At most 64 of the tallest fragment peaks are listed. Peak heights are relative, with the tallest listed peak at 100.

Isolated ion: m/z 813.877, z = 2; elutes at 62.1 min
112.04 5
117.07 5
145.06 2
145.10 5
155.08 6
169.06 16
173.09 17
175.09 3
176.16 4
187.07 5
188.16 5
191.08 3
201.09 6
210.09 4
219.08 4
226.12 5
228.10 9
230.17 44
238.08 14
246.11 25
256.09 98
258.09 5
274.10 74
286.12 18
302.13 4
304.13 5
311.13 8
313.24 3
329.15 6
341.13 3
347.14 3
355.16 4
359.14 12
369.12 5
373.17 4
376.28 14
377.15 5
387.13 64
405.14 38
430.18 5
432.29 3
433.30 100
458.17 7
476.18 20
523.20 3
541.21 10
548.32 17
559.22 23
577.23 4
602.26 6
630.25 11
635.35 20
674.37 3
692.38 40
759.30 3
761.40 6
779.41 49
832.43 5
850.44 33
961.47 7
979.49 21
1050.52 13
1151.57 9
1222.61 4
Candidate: [Acetyl]-SGSMATAEASGSDGK[TMT6plex] [0.99]
Modified residues: acetylation on the N-terminus and a TMT 6/10/11-plex tag on K15; Chemical formula: C61[13C]4H108N17[15N]O28S; Backbone bonds with an ion: 13 of 14; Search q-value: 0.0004; Precursor neutral mass: 1625.739 Da
Ion assignments:
y2+	433.30
b3-H2O+	256.09
b3+	274.10
b4-H2O+	387.13
y6+	779.41
cleaved tag	230.17
y5+	692.38
b4+	405.14
y7+	850.44
a3+	246.11
b6-H2O+	559.22
y8+	979.49
y4+	635.35
b5+	476.18
int. MAT-H2O	286.12
int. AT	173.09
y3+	548.32
b2-H2O+	169.06
y1+	376.28
y9+	1050.52
b7-H2O+	630.25
y10+	1151.57
y8-H2O+	961.47
b5-H2O+	458.17
int. AE	201.09
y6-H2O+	761.40
int. AT-H2O	155.08
int. AT-CO	145.10
int. MAT	304.13
y7-H2O+	832.43
int. GS-CO	117.07
a4+	377.15
b2+	187.07
int. ATAE	373.17
int. TAE	302.13
b6+	577.23
y11+	1222.61
int. SM	219.08
b8-H2O+	759.30
int. SM-CO	191.08
int. GSMA	347.14
y5-H2O+	674.37
int. GS	145.06

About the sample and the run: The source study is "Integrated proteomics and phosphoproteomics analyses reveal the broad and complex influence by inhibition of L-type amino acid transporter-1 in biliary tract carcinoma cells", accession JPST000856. The biological material was derived from Homo sapiens. Recorded for this sample: strain: KKU-100; material: biliary tract cancer cells; extract: whole proteome. The protease here was trypsin. Mass spectrometer used: Q Exactive.